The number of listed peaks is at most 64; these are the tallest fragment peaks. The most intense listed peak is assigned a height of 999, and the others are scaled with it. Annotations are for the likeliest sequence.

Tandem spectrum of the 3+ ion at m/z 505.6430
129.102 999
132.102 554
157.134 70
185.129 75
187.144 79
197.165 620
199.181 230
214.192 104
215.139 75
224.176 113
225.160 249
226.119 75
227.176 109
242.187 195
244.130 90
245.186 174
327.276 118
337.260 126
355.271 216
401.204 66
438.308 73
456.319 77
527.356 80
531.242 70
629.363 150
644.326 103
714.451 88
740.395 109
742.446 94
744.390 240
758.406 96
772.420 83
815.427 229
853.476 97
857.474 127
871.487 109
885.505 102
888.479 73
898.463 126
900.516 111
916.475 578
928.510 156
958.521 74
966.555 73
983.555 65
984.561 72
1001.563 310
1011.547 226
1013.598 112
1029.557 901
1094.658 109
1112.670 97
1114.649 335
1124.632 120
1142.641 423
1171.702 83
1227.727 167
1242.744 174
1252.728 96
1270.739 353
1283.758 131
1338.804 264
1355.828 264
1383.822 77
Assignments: 132.102 -> y1; 1142.641 -> y11-H2O; 1270.739 -> b12; 1355.828 -> a13; 225.160 -> b2-NH3; 355.271 -> b3; 242.187 -> b2; 245.186 -> y2; 1242.744 -> a12; 337.260 -> b3-H2O; 327.276 -> a3; 224.176 -> b2-H2O; 1013.598 -> b9; 1094.658 -> b10-H2O; 227.176 -> y2-H2O; 214.192 -> a2; 885.505 -> b8; 1112.670 -> b10; 1252.728 -> b12-H2O; 527.356 -> b5; 1383.822 -> b13; 456.319 -> b4; 438.308 -> b4-H2O; 401.204 -> int ITAD
Leading candidate: KIITADKDKVSAIL (0.99)
PTMs: none
Formula: C68H123N17O21
Calculated monoisotopic mass: 1513.9079 Da
Error: -0.5 ppm
Matched intensity: 34%
Backbone bonds with an ion: 9 of 13
Organism: Caenorhabditis elegans
Neutral mass: 1513.907 Da

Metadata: Source species: Caenorhabditis elegans. Recorded for this sample: strain: syp-4::ha(ie29); gfp::cosa-1(meIs8); genotype: HA-tagged SYP-4, GFP-tagged COSA-1; material: meiotic nuclei from germline; time: young adult (48 hours after L1); medium: peptone-enriched nematode growth medium with E. coli OP50; treatment: bait: anti-HA antibody (SYP-4::HA); extract: anti-HA immunoprecipitation, in-gel digestion. Proteolytic enzyme: chymotrypsin.